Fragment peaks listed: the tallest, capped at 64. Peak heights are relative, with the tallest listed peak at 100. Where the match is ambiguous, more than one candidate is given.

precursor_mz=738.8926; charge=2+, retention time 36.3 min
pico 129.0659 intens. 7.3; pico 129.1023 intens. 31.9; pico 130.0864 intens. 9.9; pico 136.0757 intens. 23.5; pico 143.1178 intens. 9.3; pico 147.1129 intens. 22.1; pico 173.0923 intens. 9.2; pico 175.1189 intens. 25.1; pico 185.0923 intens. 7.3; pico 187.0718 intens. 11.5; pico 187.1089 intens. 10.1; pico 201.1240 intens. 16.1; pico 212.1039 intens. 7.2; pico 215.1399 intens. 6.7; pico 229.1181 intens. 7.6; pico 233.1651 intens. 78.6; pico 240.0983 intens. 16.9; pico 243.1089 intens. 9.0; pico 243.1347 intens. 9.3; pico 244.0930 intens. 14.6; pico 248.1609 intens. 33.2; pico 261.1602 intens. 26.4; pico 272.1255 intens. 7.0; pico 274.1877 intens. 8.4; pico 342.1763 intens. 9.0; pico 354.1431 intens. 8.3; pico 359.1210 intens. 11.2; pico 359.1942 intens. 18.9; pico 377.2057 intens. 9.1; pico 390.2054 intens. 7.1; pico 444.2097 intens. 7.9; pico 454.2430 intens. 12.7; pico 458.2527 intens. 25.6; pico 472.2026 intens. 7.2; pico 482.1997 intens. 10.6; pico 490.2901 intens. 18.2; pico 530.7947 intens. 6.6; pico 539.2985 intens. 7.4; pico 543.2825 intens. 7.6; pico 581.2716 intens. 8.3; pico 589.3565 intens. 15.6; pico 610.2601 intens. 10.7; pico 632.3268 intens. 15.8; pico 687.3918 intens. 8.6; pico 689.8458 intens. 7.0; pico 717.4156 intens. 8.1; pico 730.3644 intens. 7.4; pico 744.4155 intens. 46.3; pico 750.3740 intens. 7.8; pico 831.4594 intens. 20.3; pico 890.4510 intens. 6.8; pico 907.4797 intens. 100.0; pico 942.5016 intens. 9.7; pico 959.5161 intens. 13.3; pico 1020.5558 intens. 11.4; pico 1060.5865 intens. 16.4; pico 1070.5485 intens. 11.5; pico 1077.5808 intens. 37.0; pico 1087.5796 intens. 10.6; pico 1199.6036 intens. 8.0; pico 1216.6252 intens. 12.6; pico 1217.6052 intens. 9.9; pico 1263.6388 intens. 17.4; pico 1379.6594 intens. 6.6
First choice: FLEQQNQVLQ[+0.9840]TK
Confidence in the match: highly likely, 90%
Next best: FLEQQNQVLETK [less likely, 5%]
Mods: deamidation on Q10 | Molecular formula: C65H105N17O22 | Theoretical neutral mass: 1475.7620 Da | Matched intensity: 37% | Bonds covered: 10 of 11 | Precursor neutral mass: 1475.771 Da
Assignments, taking the likeliest candidate:
147.1129 → y1
248.1609 → y2
377.2057 → y3
490.2901 → y4
589.3565 → y5
717.4156 → y6
831.4594 → y7
959.5161 → y8
1087.5796 → y9
1216.6252 → y10
261.1602 → b2
390.2054 → b3
129.1023 → y1-H2O
130.0864 → y1-NH3
359.1942 → y3-H2O
942.5016 → y8-NH3
1070.5485 → y9-NH3
1199.6036 → y10-NH3
233.1651 → a2
342.1763 → int NQV

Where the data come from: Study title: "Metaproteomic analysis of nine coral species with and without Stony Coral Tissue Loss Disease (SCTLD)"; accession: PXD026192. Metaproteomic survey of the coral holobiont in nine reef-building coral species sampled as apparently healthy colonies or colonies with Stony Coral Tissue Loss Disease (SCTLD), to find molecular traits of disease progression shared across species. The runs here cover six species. Digest: trypsin. MS used: Orbitrap Fusion Lumos.